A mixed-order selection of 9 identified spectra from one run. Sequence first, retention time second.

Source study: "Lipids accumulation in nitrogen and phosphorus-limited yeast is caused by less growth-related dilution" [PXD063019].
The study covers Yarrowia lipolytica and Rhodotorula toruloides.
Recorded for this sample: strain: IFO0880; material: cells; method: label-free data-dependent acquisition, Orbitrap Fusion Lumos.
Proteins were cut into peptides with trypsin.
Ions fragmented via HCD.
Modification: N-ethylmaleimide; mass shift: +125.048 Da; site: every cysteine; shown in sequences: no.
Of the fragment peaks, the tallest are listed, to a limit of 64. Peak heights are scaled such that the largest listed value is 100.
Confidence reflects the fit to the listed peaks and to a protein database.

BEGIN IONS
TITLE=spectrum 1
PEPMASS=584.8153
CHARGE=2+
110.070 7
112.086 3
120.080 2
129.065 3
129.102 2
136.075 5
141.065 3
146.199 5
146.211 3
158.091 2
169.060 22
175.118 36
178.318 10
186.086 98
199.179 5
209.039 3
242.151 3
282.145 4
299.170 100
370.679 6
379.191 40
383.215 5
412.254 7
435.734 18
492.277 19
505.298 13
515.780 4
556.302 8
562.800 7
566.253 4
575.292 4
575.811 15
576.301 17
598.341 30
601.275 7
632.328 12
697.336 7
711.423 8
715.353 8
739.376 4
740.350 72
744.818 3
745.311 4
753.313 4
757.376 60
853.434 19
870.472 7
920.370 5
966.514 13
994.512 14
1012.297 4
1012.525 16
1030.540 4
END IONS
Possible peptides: {"GQIIPTCRR": "99%"}
Annotation:
  112.086 immonium R-NH3
  158.091 a2
  169.060 b2-NH3
  175.118 y1
  186.086 b2
  242.151 int(QI)
  282.145 b3-NH3
  299.170 b3
  370.679 y5-NH3++
  379.191 y5++
  412.254 b4
  435.734 y6++
  492.277 y7++
  556.302 y8++
  575.811 precursor-H2O++
  576.301 precursor-NH3++
  739.376 y5-H2O
  740.350 y5-NH3
  757.376 y5
  853.434 y6-NH3
  870.472 y6
  966.514 y7-NH3
  994.512 b8
Retention time: 40.3 min

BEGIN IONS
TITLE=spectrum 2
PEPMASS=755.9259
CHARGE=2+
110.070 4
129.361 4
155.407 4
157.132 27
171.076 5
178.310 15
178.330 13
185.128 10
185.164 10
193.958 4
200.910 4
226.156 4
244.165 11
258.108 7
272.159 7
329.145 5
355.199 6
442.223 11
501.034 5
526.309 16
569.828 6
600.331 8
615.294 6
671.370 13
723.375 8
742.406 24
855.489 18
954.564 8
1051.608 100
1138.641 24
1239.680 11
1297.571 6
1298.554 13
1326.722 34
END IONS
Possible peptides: {"AISTSPVLAASAPTPK": "99%"}
Annotation:
  157.132 a2
  185.128 b2
  226.156 y2-H2O
  244.165 y2
  272.159 b3
  355.199 b4-H2O
  442.223 b5-H2O
  526.309 y11++
  569.828 y12++
  600.331 y6
  671.370 y7
  742.406 y8
  855.489 y9
  954.564 y10
  1051.608 y11
  1138.641 y12
  1239.680 y13
  1326.722 y14
Retention time: 51.3 min

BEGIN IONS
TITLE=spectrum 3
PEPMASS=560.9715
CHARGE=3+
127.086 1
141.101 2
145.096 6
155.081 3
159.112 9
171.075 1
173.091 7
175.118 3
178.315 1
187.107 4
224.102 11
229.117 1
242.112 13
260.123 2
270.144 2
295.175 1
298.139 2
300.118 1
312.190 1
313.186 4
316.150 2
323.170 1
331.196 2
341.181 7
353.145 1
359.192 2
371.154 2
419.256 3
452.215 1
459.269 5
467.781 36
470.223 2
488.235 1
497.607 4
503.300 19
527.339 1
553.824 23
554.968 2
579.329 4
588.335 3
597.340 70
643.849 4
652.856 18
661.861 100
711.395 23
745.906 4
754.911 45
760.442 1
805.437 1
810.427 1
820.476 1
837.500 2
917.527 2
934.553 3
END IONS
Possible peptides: {"ATSVESTAPPAAAPVRR": "99%"}
Annotation:
  145.096 a2
  155.081 b2-H2O
  159.112 int(SV-CO)
  173.091 b2
  175.118 y1
  187.107 int(SV)
  229.117 int(VE)
  242.112 b3-H2O
  260.123 b3
  270.144 int(TAP)
  298.139 int(SVE-H2O)
  316.150 int(SVE)
  331.196 a4
  341.181 b4-H2O
  359.192 b4
  419.256 y8++
  459.269 y9-NH3++
  467.781 y9++
  470.223 b5-H2O
  488.235 b5
  503.300 y10++
  527.339 y4
  553.824 y11++
  554.968 precursor-H2O+++
  588.335 y12-H2O++
  597.340 y12++
  652.856 y13-H2O++
  661.861 y13++
  711.395 y14++
  745.906 y15-H2O++
  754.911 y15++
  805.437 y16++
  820.476 y8-NH3
  837.500 y8
  917.527 y9-NH3
  934.553 y9
Retention time: 30.0 min

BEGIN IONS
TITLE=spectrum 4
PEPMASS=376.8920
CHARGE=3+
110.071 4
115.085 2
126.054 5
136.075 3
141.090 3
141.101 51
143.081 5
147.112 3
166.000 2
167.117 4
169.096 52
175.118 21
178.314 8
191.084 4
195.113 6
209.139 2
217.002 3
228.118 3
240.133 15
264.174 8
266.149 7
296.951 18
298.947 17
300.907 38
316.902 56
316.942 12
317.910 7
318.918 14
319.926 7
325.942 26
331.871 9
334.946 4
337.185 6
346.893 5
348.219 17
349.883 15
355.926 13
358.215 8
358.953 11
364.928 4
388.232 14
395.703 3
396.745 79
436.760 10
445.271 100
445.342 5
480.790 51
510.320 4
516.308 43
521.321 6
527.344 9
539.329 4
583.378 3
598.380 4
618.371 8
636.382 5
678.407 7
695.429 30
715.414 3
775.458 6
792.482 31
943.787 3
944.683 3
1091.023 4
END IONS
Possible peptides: {"PAAPPPAPVRR": "99%"}
Annotation:
  115.085 int(AA-CO)
  141.101 a2
  143.081 int(AA)
  167.117 int(PP-CO)
  169.096 b2
  175.118 y1
  195.113 int(PP)
  240.133 b3
  264.174 y4++
  266.149 int(APP)
  337.185 b4
  348.219 y6++
  388.232 y7-NH3++
  396.745 y7++
  436.760 y8-NH3++
  445.271 y8++
  480.790 y9++
  510.320 y4-NH3
  516.308 y10++
  521.321 int(PAPVR)
  527.344 y4
  598.380 y5
  618.371 int(PPAPVR)
  678.407 y6-NH3
  695.429 y6
  775.458 y7-NH3
  792.482 y7
Retention time: 21.3 min

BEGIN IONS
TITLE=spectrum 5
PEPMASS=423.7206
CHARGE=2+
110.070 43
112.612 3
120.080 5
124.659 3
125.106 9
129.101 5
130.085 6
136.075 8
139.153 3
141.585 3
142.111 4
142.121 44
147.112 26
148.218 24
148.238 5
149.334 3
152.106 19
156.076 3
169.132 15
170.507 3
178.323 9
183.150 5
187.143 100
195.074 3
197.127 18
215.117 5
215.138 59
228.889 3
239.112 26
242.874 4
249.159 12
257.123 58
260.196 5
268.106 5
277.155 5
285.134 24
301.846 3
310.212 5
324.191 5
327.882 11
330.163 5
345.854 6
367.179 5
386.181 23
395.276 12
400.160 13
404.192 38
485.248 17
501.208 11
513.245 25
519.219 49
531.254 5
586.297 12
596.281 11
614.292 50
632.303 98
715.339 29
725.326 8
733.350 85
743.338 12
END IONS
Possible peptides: {"LTLDFHT": "99%"}
Annotation:
  110.070 immonium H
  120.080 immonium F
  187.143 a2
  197.127 b2-H2O
  215.138 b2
  239.112 y2-H2O
  257.123 y2
  285.134 int(FH)
  310.212 b3-H2O
  330.163 int(TLD)
  367.179 y6++
  386.181 y3-H2O
  400.160 int(DFH)
  404.192 y3
  501.208 y4-H2O
  513.245 int(LDFH)
  519.219 y4
  614.292 y5-H2O
  632.303 y5
  715.339 y6-H2O
  733.350 y6
Retention time: 59.9 min

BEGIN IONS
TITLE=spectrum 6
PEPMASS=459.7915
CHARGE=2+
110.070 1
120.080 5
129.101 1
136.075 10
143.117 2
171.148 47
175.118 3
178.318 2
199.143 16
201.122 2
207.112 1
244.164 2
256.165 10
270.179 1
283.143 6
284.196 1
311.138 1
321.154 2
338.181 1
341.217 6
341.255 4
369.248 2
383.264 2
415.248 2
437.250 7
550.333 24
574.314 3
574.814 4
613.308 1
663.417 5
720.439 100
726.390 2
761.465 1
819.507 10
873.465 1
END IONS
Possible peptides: {"VVGIIVYR": "99%"}
Annotation:
  136.075 immonium Y
  171.148 a2
  175.118 y1
  199.143 b2
  256.165 b3
  270.179 int(VGI)
  284.196 int(GII)
  321.154 y2-NH3
  338.181 y2
  341.255 a4
  369.248 b4
  383.264 int(VGII)
  437.250 y3
  550.333 y4
  663.417 y5
  720.439 y6
  819.507 y7
Retention time: 54.4 min

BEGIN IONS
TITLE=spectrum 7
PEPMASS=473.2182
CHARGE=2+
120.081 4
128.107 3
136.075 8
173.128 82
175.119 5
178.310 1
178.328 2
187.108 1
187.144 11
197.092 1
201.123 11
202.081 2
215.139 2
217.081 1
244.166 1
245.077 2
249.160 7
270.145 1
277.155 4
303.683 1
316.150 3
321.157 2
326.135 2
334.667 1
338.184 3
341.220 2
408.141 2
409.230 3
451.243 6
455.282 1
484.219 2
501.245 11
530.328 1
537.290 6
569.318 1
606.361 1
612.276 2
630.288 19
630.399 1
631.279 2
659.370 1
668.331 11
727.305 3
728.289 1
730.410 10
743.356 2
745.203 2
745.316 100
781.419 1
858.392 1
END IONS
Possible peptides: {"SIDEYYR": "99%"}
Annotation:
  136.075 immonium Y
  173.128 a2
  175.119 y1
  201.123 b2
  217.081 int(DE-CO)
  245.077 int(DE)
  316.150 b3
  321.157 y2-NH3
  338.184 y2
  408.141 int(DEY)
  484.219 y3-NH3
  501.245 y3
  612.276 y4-H2O
  630.288 y4
  727.305 y5-H2O
  728.289 y5-NH3
  745.316 y5
  858.392 y6
Retention time: 32.2 min

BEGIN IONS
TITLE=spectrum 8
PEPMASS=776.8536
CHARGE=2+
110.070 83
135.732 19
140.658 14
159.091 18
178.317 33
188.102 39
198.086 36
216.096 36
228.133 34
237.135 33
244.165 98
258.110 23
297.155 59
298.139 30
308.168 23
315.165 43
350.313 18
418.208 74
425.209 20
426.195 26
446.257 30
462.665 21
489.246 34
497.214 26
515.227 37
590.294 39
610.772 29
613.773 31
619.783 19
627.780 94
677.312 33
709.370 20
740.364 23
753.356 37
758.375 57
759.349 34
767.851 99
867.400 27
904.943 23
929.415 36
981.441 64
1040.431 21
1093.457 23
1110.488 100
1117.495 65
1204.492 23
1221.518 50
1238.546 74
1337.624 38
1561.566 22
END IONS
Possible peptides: {"QSVQENNYTAHVY": "99%"}
Annotation:
  110.070 immonium H
  188.102 a2
  198.086 b2-H2O
  216.096 b2
  228.133 int(VQ)
  237.135 int(HV)
  258.110 int(QE)
  297.155 b3-H2O
  298.139 b3-NH3
  315.165 b3
  418.208 y3
  425.209 b4-H2O
  426.195 b4-NH3
  489.246 y4
  590.294 y5
  610.772 y10-H2O++
  619.783 y10++
  627.780 b11-H2O++
  677.312 b12-H2O++
  753.356 y6
  767.851 precursor-H2O++
  867.400 y7
  981.441 y8
  1093.457 y9-NH3
  1110.488 y9
  1117.495 b10-H2O
  1221.518 y10-NH3
  1238.546 y10
  1337.624 y11
Retention time: 36.4 min

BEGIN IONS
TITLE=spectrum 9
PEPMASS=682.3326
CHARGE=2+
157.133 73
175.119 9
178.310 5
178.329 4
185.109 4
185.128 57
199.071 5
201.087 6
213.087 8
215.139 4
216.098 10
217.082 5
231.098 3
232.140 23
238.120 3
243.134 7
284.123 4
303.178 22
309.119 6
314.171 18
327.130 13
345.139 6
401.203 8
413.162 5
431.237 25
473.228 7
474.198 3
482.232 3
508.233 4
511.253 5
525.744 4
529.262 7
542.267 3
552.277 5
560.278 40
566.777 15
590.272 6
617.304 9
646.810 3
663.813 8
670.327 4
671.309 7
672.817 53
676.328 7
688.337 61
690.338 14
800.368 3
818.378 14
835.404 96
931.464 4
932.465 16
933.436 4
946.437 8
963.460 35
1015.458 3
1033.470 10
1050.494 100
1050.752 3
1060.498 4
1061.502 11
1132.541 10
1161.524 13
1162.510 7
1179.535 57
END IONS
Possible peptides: {"ALESQFQQ[+0.9840]QAGR": "98%"}
Annotation:
  157.133 a2
  175.119 y1
  185.128 b2
  199.071 int(ES-H2O)
  215.139 int(LE-CO)
  216.098 int(SQ)
  217.082 int(ES)
  232.140 y2
  243.134 int(LE)
  303.178 y3
  314.171 b3
  327.130 int(ESQ-H2O)
  345.139 int(ESQ)
  401.203 b4
  431.237 y4
  482.232 y8++
  511.253 b5-H2O
  529.262 b5
  560.278 y5
  590.272 y10++
  646.810 y11++
  671.309 y6-NH3
  676.328 b6
  688.337 y6
  818.378 y7-NH3
  835.404 y7
  933.436 b8
  946.437 y8-NH3
  963.460 y8
  1033.470 y9-NH3
  1050.494 y9
  1161.524 y10-H2O
  1162.510 y10-NH3
  1179.535 y10
Retention time: 34.1 min